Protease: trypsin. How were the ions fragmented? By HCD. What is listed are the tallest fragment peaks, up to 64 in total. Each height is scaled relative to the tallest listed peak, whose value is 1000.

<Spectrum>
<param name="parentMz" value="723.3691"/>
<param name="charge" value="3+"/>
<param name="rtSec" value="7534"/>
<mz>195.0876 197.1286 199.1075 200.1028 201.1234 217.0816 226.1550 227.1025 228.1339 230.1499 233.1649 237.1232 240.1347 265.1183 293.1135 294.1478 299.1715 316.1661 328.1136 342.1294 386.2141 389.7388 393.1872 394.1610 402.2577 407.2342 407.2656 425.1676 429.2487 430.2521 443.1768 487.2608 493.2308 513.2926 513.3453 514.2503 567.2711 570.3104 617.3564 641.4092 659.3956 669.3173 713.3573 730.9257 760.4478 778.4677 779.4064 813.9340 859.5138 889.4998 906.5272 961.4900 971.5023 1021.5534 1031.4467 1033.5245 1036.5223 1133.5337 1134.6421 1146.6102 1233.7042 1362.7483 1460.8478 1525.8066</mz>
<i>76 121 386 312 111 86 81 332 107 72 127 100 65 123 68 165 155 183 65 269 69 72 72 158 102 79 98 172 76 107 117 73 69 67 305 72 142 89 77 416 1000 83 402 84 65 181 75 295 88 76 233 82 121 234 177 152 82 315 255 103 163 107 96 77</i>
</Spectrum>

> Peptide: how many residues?
19 amino acid residues.

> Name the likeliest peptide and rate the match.
PEDTVTYEVLDQHGAPLKR, probability 99%

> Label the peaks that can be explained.
199.11: a2+
227.10: b2+
342.13: b3+
389.74: y7++
394.16: int. TYE
425.17: b4-H2O+
443.18: b4+
493.23: int. VTYE
513.35: y4+
617.36: y11++
641.41: y6+
778.47: y7+
813.93: y14++
889.50: y8-NH3+
906.53: y8+
971.50: y17++
1021.55: y9+
1134.64: y10+
1233.70: y11+
1362.75: y12+
1525.81: y13+

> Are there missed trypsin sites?
1 found, after K18.

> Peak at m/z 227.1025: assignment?
Assignment for m/z 227.1025: b2+, i.e. the first 2 residues (PE), charge 1+.

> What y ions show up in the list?
y4, y6, y7, y8, y9, y10, y11, y12, y13, y14 and y17.

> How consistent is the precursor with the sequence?
theoretical_mz=723.3709; error=-2.5 ppm.